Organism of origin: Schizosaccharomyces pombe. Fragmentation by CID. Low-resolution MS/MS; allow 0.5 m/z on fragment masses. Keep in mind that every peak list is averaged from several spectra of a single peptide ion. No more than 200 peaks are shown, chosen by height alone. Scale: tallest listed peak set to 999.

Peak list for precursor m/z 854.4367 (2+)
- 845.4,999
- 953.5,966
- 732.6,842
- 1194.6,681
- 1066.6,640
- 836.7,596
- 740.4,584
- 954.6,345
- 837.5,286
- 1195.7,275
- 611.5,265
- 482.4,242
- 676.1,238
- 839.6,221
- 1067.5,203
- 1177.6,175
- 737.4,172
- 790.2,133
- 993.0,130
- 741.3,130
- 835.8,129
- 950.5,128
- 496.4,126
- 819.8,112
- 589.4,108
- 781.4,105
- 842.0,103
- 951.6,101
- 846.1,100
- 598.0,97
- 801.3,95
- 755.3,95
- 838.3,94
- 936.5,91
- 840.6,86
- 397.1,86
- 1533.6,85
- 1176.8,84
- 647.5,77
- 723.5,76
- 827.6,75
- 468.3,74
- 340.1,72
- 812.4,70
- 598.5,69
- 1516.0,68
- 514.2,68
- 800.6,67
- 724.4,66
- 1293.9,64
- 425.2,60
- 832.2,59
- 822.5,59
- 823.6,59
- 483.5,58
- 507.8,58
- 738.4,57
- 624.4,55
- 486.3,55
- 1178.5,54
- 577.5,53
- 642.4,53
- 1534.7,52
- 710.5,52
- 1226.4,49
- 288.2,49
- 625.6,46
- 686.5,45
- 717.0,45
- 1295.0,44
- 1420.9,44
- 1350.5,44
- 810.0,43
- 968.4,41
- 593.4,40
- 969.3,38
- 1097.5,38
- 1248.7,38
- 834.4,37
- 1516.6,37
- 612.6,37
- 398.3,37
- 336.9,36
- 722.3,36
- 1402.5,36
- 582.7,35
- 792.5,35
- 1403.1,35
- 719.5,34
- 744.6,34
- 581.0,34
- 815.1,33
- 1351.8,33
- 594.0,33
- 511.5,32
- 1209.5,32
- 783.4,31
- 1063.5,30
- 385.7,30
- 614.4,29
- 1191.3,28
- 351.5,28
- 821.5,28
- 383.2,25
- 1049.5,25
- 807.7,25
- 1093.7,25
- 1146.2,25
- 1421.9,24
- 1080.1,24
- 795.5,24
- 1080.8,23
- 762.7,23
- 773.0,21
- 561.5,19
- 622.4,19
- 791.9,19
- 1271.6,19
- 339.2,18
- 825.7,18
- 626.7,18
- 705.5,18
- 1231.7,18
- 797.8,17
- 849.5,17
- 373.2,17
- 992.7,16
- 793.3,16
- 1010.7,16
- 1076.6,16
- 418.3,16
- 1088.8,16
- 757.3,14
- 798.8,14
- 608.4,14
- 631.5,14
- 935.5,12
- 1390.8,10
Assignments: [(288.2, "y2 +IR"), (425.2, "y3 +H"), (482.4, "y4 +G"), (611.5, "y5 +E"), (740.4, "y6 +E"), (839.6, "y7 +V"), (953.5, "y8 +N"), (1066.6, "y9 +I"), (1194.6, "y10 +Q"), (598.0, "y10 2+"), (676.1, "y12 2+ +GV"), (732.6, "y13 2+ +L"), (790.2, "y14 2+ +D"), (514.2, "b5"), (642.4, "b6 +Q"), (755.3, "b7 +I"), (968.4, "b9 +NV"), (1097.5, "b10 +E"), (1420.9, "b13 +EGH"), (1533.6, "b14 +I"), (593.4, "y5-H2O"), (722.3, "y6-H2O"), (821.5, "y7-H2O"), (822.5, "y7-NH3"), (936.5, "y8-NH3"), (1177.6, "y10-NH3"), (340.1, "b3-H2O"), (397.1, "b4-H2O"), (496.4, "b5-H2O"), (624.4, "b6-H2O"), (737.4, "b7-H2O"), (950.5, "b9-H2O"), (1209.5, "b11-NH3"), (486.3, "a5"), (614.4, "a6"), (845.4, "p-H2O 2+"), (483.5, "y4 M+1"), (612.6, "y5 M+1"), (741.3, "y6 M+1"), (840.6, "y7 M+1"), (954.6, "y8 M+1"), (1067.5, "y9 M+1"), (1178.5, "y10-NH3 M+1"), (1195.7, "y10 M+1"), (1421.9, "b13 M+1"), (1534.7, "b14 M+1")]
Matches:
  EDLGVQINVEEGHIR [99%]
Backbone bonds with an ion: 13 of 14
Species: Schizosaccharomyces pombe